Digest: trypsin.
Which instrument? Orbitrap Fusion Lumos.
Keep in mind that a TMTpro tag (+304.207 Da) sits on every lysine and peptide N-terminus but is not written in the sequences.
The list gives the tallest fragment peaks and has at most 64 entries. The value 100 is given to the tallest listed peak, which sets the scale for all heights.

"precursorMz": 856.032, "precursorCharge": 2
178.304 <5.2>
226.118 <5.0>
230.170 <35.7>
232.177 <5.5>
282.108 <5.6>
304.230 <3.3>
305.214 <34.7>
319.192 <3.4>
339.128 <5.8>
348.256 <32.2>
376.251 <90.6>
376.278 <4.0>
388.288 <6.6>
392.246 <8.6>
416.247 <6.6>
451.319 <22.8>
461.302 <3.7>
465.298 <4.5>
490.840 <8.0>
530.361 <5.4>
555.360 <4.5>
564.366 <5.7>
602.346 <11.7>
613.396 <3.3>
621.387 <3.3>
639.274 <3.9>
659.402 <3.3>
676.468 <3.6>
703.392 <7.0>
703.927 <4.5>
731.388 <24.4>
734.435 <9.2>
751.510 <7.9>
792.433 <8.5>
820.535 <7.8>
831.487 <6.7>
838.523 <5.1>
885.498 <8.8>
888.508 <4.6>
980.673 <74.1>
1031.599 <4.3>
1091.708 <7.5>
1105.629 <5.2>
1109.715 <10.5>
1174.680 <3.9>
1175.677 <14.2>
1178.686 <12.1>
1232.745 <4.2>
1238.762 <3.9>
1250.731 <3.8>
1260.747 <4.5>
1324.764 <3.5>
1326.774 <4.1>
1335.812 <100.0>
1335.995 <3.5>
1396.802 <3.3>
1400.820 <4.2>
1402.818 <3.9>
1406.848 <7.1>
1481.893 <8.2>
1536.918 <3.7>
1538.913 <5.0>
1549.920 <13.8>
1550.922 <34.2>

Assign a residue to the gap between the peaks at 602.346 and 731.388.
A residue mass of 129.043, that of glutamate (E), matches the observed gap of 129.042.

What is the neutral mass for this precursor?
M = (m/z − 1.00728) × 2 = 1710.049 Da.

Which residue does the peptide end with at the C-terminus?
Lysine, K.

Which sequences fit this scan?
APEEPKK [99%]

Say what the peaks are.
305.214 whole tag, 348.256 a1, 376.251 b1, 451.319 y1, 530.361 internal-PK, 555.360 y4^2, 602.346 b3, 659.402 y6-H2O^2, 703.392 a4, 731.388 b4, 885.498 internal-PEEPK, 980.673 y3, 1091.708 y4-H2O, 1109.715 y4, 1232.745 a6, 1238.762 y5, 1260.747 b6, 1335.812 y6

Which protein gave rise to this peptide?
Titin (Ttn, A2ASS6), residues 10712 to 10718.

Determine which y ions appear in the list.
y1, y3, y4, y5 and y6.

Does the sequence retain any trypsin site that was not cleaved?
Cleavage did not occur after K6; the total is 1.

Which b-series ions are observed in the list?
b1, b3, b4 and b6.